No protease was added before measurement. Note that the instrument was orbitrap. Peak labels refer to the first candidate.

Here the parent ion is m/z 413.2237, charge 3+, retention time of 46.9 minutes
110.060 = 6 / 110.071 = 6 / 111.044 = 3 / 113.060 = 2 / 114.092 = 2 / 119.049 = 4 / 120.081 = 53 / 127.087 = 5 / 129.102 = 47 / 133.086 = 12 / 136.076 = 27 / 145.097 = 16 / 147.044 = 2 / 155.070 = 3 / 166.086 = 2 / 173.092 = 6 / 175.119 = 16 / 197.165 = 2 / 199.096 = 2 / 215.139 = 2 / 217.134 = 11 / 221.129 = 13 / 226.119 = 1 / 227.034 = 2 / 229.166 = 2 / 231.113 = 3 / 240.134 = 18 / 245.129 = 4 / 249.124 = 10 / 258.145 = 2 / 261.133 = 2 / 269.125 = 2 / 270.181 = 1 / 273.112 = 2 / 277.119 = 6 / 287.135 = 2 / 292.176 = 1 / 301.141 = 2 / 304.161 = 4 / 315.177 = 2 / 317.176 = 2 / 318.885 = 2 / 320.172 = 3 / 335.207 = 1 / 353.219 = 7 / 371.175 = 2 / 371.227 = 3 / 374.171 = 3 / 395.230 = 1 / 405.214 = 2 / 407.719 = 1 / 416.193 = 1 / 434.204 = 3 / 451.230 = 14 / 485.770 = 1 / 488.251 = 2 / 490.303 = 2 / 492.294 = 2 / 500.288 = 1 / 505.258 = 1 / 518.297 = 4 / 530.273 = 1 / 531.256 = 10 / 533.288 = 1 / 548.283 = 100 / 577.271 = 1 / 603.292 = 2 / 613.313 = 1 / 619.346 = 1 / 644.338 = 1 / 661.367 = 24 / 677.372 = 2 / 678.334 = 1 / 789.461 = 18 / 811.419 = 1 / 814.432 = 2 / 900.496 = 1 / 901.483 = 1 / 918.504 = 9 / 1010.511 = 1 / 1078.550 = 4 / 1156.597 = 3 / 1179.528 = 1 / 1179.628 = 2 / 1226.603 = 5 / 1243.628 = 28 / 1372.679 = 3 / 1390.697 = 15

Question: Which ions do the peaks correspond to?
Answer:
548.283,y(4)
120.081,immonium F
661.367,y(5)
789.461,y(6)
240.134,int. EK-H2O
145.097,a(2)
175.119,y(1)
451.230,y(3)
221.129,int. TF-CO
217.134,int. PF-CO
249.124,int. TF
531.256,y(4)-NH3
918.504,y(7)
353.219,int. EKI-H2O
277.119,int. FE
173.092,b(2)
518.297,int. FEKI
304.161,y(2)
245.129,int. PF
371.227,int. EKI
374.171,int. PFE
231.113,int. TF-H2O
434.204,y(3)-NH3
287.135,y(2)-NH3
258.145,int. EK
405.214,int. FEK
226.119,y(3)^2
395.230,y(6)^2
901.483,y(7)-NH3
900.496,y(7)-H2O
533.288,y(8)^2
644.338,y(5)-NH3
530.273,y(4)-H2O

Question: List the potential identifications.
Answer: ATFEKIPFER (very strong)

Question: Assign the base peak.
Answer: m/z 548.283, ion y(4), the last 4 residues (PFER), charge 1+.